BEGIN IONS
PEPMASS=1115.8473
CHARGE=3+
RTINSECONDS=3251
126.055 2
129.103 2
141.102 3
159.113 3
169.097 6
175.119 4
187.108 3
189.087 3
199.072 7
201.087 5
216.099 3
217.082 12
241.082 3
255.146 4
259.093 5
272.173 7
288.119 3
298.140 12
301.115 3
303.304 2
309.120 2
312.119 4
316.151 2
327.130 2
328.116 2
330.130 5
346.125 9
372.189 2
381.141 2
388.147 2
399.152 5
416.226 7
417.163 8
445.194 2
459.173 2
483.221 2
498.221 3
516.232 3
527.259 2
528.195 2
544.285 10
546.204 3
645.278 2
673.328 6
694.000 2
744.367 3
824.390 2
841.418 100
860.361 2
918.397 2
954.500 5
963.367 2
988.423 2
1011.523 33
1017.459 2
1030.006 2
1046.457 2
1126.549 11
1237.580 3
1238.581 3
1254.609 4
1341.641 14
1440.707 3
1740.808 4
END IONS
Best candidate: VSEEAESQQWDTSKGDQVSQN[Deamidated]GLPAEQGSPR [99%]
Chemical formula: C137H213N41O57 | Theoretical neutral mass: 3344.5029 Da | Precursor error: +5.1 ppm | Explained intensity: 90% | Backbone bonds with an ion: 21 of 30 | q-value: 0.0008 | Source protein: Spectrin beta chain, non-erythrocytic 1 (Sptbn1, Q62261) | Species: Mus musculus | Precursor neutral mass: 3344.520 Da | Order not fixed by the main ion series: V1-S2, S7-Q8, W10-K14, G15-Q17, G28-S29
Ions assigned: y8 (841.418), y10 (1011.523), y13 (1341.641), int SE (217.082), b3-H2O (298.140), y11 (1126.549), y5 (544.285), int SEE (346.125), int SEEA (417.163), int SE-H2O (199.072), y2 (272.173), y4 (416.226), y6 (673.328), b2-H2O (169.097), int EA (201.087), int EEA (330.130), int EE (259.093), y9 (954.500), int EEA-H2O (312.119), y17 (1740.808), y2-NH3 (255.146), y1 (175.119), y12 (1254.609), int SQ (216.099), b2 (187.108), b5-H2O (498.221), int EE-H2O (241.082), int TS (189.087), b5 (516.232), y7 (744.367), y12-NH3 iso1 (1238.581), int GDQ (301.115), y14 (1440.707), y12-NH3 (1237.580), a2 (159.113), int AES (288.119), b4 (445.194), b3 (316.151), int SEE-H2O (328.116), y8-NH3 (824.390), b8 (860.361), b6 (645.278), y5-NH3 (527.259), int PAEQG (483.221), b19 2+ (1046.457), b9 (988.423), int SQN[Deamidated]G (388.147), int EEAE (459.173)

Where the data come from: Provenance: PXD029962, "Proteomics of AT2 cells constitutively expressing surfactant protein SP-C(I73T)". In terms of species, the sample is from Mus musculus. Proteomic comparison of isolated lung alveolar type 2 cells from postnatal day 21 mice. Mice carry the surfactant protein C I73T knock-in mutation, with or without AT2-specific Emc3 deletion, and are compared with controls. The aim is to see how Emc3 loss changes the proteome altered by the mutation. Peptides were generated by digestion with trypsin. Instrument: Q Exactive HF, HCD.